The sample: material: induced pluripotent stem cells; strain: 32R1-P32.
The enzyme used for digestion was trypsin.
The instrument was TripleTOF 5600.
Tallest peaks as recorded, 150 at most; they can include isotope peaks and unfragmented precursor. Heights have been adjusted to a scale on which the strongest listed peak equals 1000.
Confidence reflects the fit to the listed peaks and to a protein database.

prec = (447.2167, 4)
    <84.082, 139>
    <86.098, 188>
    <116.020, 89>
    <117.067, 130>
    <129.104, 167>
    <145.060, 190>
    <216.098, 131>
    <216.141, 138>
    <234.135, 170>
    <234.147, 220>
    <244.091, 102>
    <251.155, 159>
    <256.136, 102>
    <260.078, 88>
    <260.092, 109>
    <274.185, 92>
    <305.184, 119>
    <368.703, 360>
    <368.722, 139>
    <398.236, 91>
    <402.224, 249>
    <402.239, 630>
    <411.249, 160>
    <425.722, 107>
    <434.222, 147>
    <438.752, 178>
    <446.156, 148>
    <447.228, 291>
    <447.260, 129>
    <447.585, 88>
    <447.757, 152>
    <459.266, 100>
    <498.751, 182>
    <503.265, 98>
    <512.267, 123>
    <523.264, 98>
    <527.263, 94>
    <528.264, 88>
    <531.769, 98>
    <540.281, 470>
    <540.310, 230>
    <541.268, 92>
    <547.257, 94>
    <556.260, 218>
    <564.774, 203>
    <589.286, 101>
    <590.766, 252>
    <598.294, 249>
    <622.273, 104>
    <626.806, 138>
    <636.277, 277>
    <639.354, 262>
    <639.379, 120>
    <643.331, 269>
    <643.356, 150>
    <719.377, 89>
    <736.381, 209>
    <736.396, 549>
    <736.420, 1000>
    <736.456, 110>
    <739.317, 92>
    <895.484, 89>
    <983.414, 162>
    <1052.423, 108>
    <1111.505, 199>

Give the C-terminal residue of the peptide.
K, that is, lysine.

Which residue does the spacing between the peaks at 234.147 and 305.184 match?
Difference 71.037, in line with alanine (A) (residue mass 71.037).

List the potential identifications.
KPRPSEGDEDC[+57.0215]LPASK (99%)

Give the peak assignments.
84.08 (K-NH3 immonium), 86.10 (L/I immonium), 129.10 (y1-H2O+), 234.15 (y2+), 305.18 (y3+), 402.24 (y4+), 434.22 (b8++), 498.75 (b9++), 547.26 (b15+++), 556.26 (b10++), 636.28 (b11++), 1111.51 (b10+)